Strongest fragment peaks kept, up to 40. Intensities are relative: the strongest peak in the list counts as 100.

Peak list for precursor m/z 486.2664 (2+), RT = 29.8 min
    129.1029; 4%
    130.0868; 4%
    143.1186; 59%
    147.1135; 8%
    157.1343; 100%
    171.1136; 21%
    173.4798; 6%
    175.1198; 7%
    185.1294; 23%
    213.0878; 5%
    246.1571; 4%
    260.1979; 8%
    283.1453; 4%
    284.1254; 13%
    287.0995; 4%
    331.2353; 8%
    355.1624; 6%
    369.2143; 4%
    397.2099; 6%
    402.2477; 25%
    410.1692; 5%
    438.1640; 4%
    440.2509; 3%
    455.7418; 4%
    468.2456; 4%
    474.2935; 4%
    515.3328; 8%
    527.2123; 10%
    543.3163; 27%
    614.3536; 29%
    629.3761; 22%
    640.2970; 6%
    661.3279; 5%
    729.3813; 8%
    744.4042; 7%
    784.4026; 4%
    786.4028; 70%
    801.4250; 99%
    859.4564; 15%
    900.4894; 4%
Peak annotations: 175.1198 = y(1)+, 246.1571 = y(2)+, 402.2477 = y(4)+, 515.3328 = y(5)+, 629.3761 = y(6)+, 744.4042 = y(7)+, 801.4250 = y(8)+, 900.4894 = y(9)+, 171.1136 = b(2)+, 784.4026 = y(8)-NH3+, 143.1186 = a(2)+, 287.0995 = int(GDN)
Peptide: AVGDNLGVAR 99%
Modified residues: none
Formula: C40H70N14O14
Monoisotopic mass: 970.5196 Da
Cleavages seen: 8 of 9
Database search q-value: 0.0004
Protein match: Elongation factor Ts (tsf, Q72DQ6)
Organism: Nitratidesulfovibrio vulgaris
Stretches of unproven order: G7-V8
Apparently also in the isolation window: ALGDAPDAIK [z=2] - 147.1135 = y(1)+, 185.1294 = b(2)+, 260.1979 = y(2)+, 331.2353 = y(3)+, 543.3163 = y(5)+, 614.3536 = y(6)+, 640.2970 = b(7)+, 729.3813 = y(7)+, 786.4028 = y(8)+

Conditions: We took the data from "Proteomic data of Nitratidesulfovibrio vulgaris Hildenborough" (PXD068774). This sample is of Nitratidesulfovibrio vulgaris str. Hildenborough origin. Recorded for this sample: strain: Hildenborough DSM 644; material: whole cell pellet; treatment: no sulfamethoxazole; dose: 0 µM; medium: hydrogen, acetate, sulfate; time: day 31, late stationary phase; extract: tryptic digest of crude extract. The peptides come from proteins digested with trypsin. How were the spectra acquired? On Orbitrap Fusion, using HCD.